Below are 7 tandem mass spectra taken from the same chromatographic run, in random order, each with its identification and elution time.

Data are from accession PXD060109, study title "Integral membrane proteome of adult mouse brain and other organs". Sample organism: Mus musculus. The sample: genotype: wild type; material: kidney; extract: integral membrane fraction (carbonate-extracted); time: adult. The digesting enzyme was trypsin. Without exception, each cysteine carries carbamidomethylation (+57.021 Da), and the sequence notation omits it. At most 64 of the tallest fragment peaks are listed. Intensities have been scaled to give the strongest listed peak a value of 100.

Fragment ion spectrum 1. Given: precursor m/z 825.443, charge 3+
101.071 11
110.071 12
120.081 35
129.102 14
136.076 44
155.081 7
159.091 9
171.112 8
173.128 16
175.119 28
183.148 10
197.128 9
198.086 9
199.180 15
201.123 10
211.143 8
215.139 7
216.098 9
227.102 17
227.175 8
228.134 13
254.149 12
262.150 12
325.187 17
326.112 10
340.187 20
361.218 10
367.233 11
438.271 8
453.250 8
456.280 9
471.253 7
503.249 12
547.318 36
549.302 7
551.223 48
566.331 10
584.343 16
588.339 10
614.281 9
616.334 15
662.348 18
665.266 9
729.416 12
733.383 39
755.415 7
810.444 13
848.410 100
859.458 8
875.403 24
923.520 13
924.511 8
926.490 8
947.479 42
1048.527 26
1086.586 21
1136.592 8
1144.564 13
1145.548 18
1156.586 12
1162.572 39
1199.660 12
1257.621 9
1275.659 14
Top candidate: LGLTAQPELYLLNTVDADSVVSR (prob. 99%)
Labelled peaks: imm. Q at 101.071, imm. Y at 136.076, b2 at 171.112, int(TV-CO) at 173.128, y1 at 175.119, int(LT-H2O) at 197.128, int(NT-H2O) at 198.086, int(LL-CO) at 199.180, int(TV) at 201.123, int(LT) at 215.139, int(NT) at 216.098, int(PE) at 227.102, int(LL) at 227.175, int(LN) at 228.134, y2 at 262.150, int(PEL) at 340.187, y3 at 361.218, b4-H2O at 367.233, b5-H2O at 438.271, b5 at 456.280, int(PELY) at 503.249, y5 at 547.318, b6-H2O at 566.331, b6 at 584.343, int(PELYL) at 616.334, y6 at 662.348, int(PELYLL) at 729.416, y7 at 733.383, b8 at 810.444, y8 at 848.410, b9 at 923.520, y9 at 947.479, y10 at 1048.527, b10 at 1086.586, y11-H2O at 1144.564, y11-NH3 at 1145.548, y11 at 1162.572, b11 at 1199.660, y12-H2O at 1257.621, y12 at 1275.659
Recorded at 136.4 min

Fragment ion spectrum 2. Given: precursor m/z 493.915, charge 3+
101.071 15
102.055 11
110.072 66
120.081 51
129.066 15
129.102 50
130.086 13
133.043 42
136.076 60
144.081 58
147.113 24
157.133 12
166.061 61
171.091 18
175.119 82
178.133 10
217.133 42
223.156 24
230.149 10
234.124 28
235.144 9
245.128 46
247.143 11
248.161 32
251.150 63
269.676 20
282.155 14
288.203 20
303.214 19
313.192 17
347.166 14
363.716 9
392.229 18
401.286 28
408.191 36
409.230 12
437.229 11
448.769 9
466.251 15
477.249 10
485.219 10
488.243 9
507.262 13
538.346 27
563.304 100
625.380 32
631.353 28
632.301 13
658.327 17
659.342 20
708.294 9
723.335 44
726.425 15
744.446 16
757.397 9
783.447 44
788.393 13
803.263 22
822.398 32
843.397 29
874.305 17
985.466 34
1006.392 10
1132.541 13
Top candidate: IHPFYVCPGPHR (prob. 99%)
Labelled peaks: imm. H at 110.072, imm. F at 120.081, imm. C(cam) at 133.043, imm. Y at 136.076, y1 at 175.119, a2 at 223.156, b2 at 251.150, y5²⁺ at 282.155, int(PFY) at 408.191, y3 at 409.230, y4 at 466.251, precursor-NH3³⁺ at 488.243, int(PFYV) at 507.262, y5 at 563.304, b5 at 658.327, y6 at 723.335, b6 at 757.397, y7 at 822.398, y8 at 985.466, y9 at 1132.541
Recorded at 61.8 min

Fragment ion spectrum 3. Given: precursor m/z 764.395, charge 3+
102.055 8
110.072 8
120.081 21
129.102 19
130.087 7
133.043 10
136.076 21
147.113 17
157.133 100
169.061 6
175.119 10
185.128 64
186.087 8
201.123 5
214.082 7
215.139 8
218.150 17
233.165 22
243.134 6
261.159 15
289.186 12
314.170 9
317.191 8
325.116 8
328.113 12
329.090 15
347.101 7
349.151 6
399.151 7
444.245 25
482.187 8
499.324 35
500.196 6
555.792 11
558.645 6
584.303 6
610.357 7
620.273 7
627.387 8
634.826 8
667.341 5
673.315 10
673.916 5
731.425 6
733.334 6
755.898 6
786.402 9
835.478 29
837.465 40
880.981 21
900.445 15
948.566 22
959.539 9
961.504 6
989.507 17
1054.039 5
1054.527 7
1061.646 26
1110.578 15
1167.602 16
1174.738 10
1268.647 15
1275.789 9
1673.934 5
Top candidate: ALEGCSPDDATILLAHQPLAAK (prob. 99%)
Labelled peaks: imm. E at 102.055, imm. H at 110.072, y1-H2O at 129.102, y1-NH3 at 130.087, imm. C(cam) at 133.043, y1 at 147.113, a2 at 157.133, b2 at 185.128, y2-NH3 at 201.123, int(TI) at 215.139, y2 at 218.150, int(LE) at 243.134, y3 at 289.186, b3 at 314.170, int(PDD) at 328.113, int(EGC-H2O) at 329.090, int(EGC) at 347.101, int(PDDA) at 399.151, y5 at 499.324, int(PDDAT) at 500.196, y6-NH3 at 610.357, y6 at 627.387, y13²⁺ at 673.916, y14²⁺ at 731.425, y8 at 835.478, y16²⁺ at 837.465, y17²⁺ at 880.981, y9 at 948.566, y19²⁺ at 989.507, y20²⁺ at 1054.039, y10 at 1061.646, y21²⁺ at 1110.578, y11 at 1174.738, y12 at 1275.789, y16 at 1673.934
Recorded at 102.5 min

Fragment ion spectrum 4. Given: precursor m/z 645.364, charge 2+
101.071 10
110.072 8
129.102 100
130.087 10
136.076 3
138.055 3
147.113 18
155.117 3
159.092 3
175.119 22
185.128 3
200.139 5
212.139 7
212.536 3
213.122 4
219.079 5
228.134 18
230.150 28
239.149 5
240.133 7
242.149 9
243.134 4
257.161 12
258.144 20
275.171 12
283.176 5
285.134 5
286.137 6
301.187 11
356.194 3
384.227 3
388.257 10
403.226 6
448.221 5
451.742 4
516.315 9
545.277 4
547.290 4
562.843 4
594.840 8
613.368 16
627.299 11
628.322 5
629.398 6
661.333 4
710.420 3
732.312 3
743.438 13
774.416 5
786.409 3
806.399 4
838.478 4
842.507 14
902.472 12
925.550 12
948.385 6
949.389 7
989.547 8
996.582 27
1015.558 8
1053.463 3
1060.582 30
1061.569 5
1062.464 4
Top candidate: TKAM[+15.9949]VNLQIQK (prob. 99%)
Labelled peaks: imm. Q at 101.071, y1-H2O at 129.102, y1-NH3 at 130.087, y1 at 147.113, int(KA) at 200.139, b2-H2O at 212.139, b2-NH3 at 213.122, int(AM[+15.9949]) at 219.079, int(NL) at 228.134, b2 at 230.150, int(LQ) at 242.149, y2-H2O at 257.161, y2-NH3 at 258.144, y2 at 275.171, b3-H2O at 283.176, b3 at 301.187, int(NLQ) at 356.194, b4-CH4SO at 384.227, y3 at 388.257, b4 at 448.221, b8²⁺ at 451.742, y4 at 516.315, b5 at 547.290, y10-CH4SO²⁺ at 562.843, y10²⁺ at 594.840, precursor-CH4SO²⁺ at 613.368, y5 at 629.398, b6 at 661.333, b7-CH4SO at 710.420, y6 at 743.438, b7 at 774.416, b8-CH4SO at 838.478, y7 at 842.507, b8 at 902.472, y8-CH4SO at 925.550, y8 at 989.547, y9-CH4SO at 996.582, b9 at 1015.558, y9 at 1060.582
Recorded at 48.4 min

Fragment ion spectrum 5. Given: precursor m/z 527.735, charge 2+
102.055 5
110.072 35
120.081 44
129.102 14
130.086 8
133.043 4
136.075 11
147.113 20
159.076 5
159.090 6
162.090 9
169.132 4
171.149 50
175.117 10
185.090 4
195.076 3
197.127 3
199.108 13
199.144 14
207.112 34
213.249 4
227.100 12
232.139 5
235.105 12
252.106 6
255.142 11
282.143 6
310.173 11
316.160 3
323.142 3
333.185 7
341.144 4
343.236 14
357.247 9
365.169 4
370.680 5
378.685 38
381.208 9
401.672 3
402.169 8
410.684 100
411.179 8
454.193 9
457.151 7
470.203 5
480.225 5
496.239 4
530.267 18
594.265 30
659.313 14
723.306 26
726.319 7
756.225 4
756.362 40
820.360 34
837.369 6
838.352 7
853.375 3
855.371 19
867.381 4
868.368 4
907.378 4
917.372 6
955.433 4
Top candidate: FSPENM[+15.9949]TGR (prob. 99%)
Labelled peaks: imm. E at 102.055, imm. F at 120.081, y1 at 175.117, a2 at 207.112, y2 at 232.139, b2 at 235.105, y3-NH3 at 316.160, y3 at 333.185, int(PEN) at 341.144, y7-CH4SO²⁺ at 378.685, y7-H2O²⁺ at 401.672, y7-NH3²⁺ at 402.169, y7²⁺ at 410.684, y8²⁺ at 454.193, y4 at 480.225, y5-CH4SO at 530.267, y5 at 594.265, y6 at 723.306, y7-CH4SO at 756.362, y7 at 820.360, y8 at 907.378
Recorded at 36.8 min

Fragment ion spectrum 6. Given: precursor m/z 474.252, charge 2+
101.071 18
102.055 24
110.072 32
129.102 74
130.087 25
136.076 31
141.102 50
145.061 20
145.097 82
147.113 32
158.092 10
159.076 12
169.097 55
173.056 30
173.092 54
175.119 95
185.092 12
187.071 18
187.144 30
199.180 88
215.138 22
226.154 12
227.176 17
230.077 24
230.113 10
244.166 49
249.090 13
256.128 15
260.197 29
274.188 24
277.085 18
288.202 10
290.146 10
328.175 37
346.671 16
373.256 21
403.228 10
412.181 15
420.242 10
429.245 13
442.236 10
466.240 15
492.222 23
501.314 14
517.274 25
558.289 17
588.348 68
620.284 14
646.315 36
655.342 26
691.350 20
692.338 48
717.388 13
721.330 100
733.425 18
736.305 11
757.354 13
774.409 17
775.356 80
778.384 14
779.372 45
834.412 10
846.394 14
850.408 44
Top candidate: LITQCNAK (prob. 99%)
Labelled peaks: imm. Q at 101.071, y1-H2O at 129.102, y1-NH3 at 130.087, y1 at 147.113, a2 at 199.180, b2 at 227.176, y4 at 492.222, y5 at 620.284, y6 at 721.330, y7 at 834.412
Probable co-eluting peptide: DGGESQVVR/2 at m/z 473.73, with b2 at 173.056, y1 at 175.119, b3 at 230.077, y2 at 274.188, y3 at 373.256, y4 at 501.314, y5 at 588.348, y6 at 717.388, y7 at 774.409
Recorded at 27.4 min

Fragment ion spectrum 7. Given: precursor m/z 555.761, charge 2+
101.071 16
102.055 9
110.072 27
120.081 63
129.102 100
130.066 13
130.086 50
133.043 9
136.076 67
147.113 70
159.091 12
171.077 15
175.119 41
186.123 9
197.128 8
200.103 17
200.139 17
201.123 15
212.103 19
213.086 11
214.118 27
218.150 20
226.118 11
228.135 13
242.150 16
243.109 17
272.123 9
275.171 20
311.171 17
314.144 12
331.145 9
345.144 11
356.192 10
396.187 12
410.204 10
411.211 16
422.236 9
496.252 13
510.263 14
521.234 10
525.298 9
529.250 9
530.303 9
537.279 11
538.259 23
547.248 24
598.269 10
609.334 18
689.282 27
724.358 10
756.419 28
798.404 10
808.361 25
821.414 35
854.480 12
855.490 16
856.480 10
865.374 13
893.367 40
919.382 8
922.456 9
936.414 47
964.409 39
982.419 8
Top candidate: REGWCFGAK (prob. 99%)
Labelled peaks: imm. E at 102.055, imm. F at 120.081, y1-H2O at 129.102, y1-NH3 at 130.086, imm. C(cam) at 133.043, y1 at 147.113, imm. W at 159.091, y2-H2O at 200.139, y2-NH3 at 201.123, y2 at 218.150, y3 at 275.171, b5²⁺ at 345.144, y4 at 422.236, b4 at 529.250, precursor-NH3²⁺ at 547.248, b5 at 689.282, a7 at 865.374, b7 at 893.367, y8-H2O at 936.414, b8 at 964.409
Recorded at 59.3 min